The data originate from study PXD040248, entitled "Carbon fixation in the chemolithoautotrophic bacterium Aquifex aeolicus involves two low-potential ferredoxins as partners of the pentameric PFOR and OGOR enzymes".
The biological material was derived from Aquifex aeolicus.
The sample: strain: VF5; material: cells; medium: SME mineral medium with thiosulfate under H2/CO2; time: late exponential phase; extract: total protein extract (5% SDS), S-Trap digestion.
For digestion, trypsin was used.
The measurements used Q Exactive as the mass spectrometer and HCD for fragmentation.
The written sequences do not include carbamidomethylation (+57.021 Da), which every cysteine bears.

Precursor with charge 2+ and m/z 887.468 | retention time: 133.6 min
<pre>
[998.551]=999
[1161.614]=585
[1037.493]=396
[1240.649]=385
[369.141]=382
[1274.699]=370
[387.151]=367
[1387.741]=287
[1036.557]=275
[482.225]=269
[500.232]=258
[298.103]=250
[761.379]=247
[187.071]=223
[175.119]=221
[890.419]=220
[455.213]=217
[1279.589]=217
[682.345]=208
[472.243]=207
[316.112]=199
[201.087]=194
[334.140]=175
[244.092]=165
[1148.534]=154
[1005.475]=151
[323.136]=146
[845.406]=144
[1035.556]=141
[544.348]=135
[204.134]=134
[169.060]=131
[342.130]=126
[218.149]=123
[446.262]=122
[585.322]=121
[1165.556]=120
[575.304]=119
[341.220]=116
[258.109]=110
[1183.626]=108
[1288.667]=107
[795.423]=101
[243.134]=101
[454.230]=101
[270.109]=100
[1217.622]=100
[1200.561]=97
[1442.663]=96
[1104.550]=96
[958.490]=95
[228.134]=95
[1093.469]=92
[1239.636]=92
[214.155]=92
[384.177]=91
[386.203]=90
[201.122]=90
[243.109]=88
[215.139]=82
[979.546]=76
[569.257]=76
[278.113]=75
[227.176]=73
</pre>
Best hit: EGEAILYPDEINLIGK - confident
Modifications: none; Formula: C80H128N18O27; Calculated monoisotopic mass: 1772.9196 Da; Share of listed intensity explained: 46%; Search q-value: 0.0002; Protein match: Phosphate import ATP-binding protein PstB (pstB, O67154); Peptide ends: one end was not made by the enzyme
Assignments: 169.06 -> b2-H2O; 187.07 -> b2; 204.13 -> y2; 258.11 -> internal GEA; 298.10 -> b3-H2O; 316.11 -> b3; 341.22 -> internal INL; 342.13 -> internal PDE; 369.14 -> b4-H2O; 387.15 -> b4; 455.21 -> internal PDEI; 472.24 -> a5; 482.23 -> b5-H2O; 500.23 -> b5; 544.35 -> y5; 569.26 -> internal PDEIN; 682.35 -> internal PDEINL; 998.55 -> y9; 1161.61 -> y10; 1274.70 -> y11